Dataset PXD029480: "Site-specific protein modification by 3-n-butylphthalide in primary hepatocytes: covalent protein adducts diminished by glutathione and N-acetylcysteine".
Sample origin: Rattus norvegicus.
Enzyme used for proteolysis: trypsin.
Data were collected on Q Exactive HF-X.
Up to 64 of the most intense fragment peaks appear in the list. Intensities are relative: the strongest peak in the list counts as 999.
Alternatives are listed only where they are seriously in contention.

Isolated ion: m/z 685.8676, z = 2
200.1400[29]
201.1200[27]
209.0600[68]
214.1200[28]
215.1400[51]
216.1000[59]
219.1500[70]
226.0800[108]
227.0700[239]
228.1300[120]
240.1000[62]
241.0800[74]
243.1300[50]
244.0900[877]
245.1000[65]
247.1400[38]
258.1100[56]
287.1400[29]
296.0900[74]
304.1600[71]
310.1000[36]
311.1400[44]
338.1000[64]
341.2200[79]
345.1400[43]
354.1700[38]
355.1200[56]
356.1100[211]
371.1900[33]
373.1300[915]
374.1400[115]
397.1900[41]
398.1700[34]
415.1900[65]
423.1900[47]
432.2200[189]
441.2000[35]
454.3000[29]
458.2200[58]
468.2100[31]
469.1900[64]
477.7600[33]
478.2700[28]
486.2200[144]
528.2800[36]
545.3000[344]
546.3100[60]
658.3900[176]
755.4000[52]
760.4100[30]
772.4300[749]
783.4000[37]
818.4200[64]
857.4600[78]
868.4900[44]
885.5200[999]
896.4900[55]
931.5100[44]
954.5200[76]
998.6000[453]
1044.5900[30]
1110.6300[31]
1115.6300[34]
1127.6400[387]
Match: DQEIINIIQER
Confidence: secure
PTMs: none; Molecular formula: C58H99N17O21; Monoisotopic mass: 1369.7201 Da; Precursor error: +0.4 ppm; Intensity explained: 78%; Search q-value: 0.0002; From protein: NADH dehydrogenase [ubiquinone] 1 beta subcomplex subunit 10 (Ndufb10, A6HCX0); Termini: one end was not made by the enzyme
Peak labels:
200.1400[29] unknown
201.1200[27] unknown
209.0600[68] unknown
214.1200[28] unknown
215.1400[51] unknown
216.1000[59] a2
219.1500[70] unknown
226.0800[108] b2-H2O
227.0700[239] b2-NH3
228.1300[120] unknown
240.1000[62] unknown
241.0800[74] unknown
243.1300[50] unknown
244.0900[877] b2
245.1000[65] unknown
247.1400[38] unknown
258.1100[56] internal QE
287.1400[29] y2-NH3
296.0900[74] unknown
304.1600[71] y2
310.1000[36] unknown
311.1400[44] unknown
338.1000[64] unknown
341.2200[79] internal IIN
345.1400[43] a3
354.1700[38] unknown
355.1200[56] b3-H2O
356.1100[211] b3-NH3
371.1900[33] internal QEI
373.1300[915] b3
374.1400[115] unknown
397.1900[41] unknown
398.1700[34] unknown
415.1900[65] y3-NH3
423.1900[47] unknown
432.2200[189] y3
441.2000[35] unknown
454.3000[29] internal IINI
458.2200[58] unknown
468.2100[31] b4-H2O
469.1900[64] b4-NH3
477.7600[33] unknown
478.2700[28] unknown
486.2200[144] b4
528.2800[36] y4-NH3
545.3000[344] y4
546.3100[60] unknown
658.3900[176] y5
755.4000[52] y6-NH3
760.4100[30] unknown
772.4300[749] y6
783.4000[37] unknown
818.4200[64] unknown
857.4600[78] unknown
868.4900[44] y7-NH3
885.5200[999] y7
896.4900[55] unknown
931.5100[44] unknown
954.5200[76] unknown
998.6000[453] y8
1044.5900[30] unknown
1110.6300[31] y9-NH3
1115.6300[34] unknown
1127.6400[387] y9